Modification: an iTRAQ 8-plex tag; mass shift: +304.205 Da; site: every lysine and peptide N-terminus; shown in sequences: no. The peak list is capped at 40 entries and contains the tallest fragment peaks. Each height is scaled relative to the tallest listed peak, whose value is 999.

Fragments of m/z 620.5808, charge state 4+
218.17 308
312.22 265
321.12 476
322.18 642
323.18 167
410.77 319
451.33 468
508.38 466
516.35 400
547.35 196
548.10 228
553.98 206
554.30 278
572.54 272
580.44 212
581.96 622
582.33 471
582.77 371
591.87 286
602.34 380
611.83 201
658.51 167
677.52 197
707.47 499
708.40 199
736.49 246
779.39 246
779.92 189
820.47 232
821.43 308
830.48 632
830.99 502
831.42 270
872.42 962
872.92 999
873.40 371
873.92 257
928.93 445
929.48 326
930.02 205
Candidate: SVSELPIM[Oxidation]HQDWLN[Deamidated]GK (0.85)
Mods: oxidation on M8 and deamidation on N14
Calculated mass: 2478.3038 Da
Precursor mass error: -3.9 ppm
Matched intensity: 38%
Bonds covered: 7 of 15
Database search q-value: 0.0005
Measured neutral mass: 2478.294 Da
Annotation: 451.33 y1 | 508.38 y2 | 312.22 y3++ | 736.49 y4 | 830.48 y11++ | 554.30 y11+++ | 591.87 y12+++ | 707.47 b4 | 820.47 b5 | 779.39 b11++ | 872.92 b12++ | 928.93 b13++ | 580.44 b8-H2O++ | 708.40 b4 iso1

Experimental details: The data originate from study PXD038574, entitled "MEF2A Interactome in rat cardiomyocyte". The material is from Rattus norvegicus. Sample details: strain: Sprague Dawley; material: primary neonatal cardiomyocytes; treatment: anti-Flag immunoprecipitation; medium: DMEM/F12 with 10% fetal bovine serum; mixed conditions: 3 Flag-MEF2A transfected and 3 non-transfected control IPs. The protease here was trypsin. Acquired on Orbitrap Fusion with CID. Fragment masses are of low resolution, good to about 0.5 m/z.